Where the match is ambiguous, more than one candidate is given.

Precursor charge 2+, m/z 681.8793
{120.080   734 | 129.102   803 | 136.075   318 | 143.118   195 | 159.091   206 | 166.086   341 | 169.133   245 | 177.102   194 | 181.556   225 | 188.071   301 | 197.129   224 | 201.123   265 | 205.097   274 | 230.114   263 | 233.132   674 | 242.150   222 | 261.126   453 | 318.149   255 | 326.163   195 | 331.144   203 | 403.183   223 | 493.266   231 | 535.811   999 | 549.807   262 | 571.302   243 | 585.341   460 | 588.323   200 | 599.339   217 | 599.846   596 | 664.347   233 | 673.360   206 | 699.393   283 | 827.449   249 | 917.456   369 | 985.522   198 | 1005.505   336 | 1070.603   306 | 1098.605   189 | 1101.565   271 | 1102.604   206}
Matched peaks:
  166.086 y_1
  571.302 b_4
  699.393 b_5
  827.449 b_6
  985.522 b_8
  493.266 b_8^2
  1098.605 b_9
  549.807 b_9^2
  599.339 b_10^2
  326.163 b_2-NH3
  1070.603 a_9
  673.360 precursor-NH3^2
  120.080 immonium F
  159.091 immonium W
Top hit: WRDIKQTGIVF
Estimated confidence: high, 99%
PTMs: none
Precursor error: -1.1 ppm
Intensity explained: 30%
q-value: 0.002
Protein: Reticulon-1 (RTN1, Q16799)
Residues: 595-605
Observed mass: 1361.744 Da

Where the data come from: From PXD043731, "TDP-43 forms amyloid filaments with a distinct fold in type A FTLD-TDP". Sample: Homo sapiens. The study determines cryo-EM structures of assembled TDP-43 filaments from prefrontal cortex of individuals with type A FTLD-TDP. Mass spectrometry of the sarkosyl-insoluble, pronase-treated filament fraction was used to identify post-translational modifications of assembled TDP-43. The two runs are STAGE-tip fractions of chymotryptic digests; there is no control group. Digestion was done with chymotrypsin. The peptide ions were fragmented by HCD; the mass spectrometer was Orbitrap Eclipse.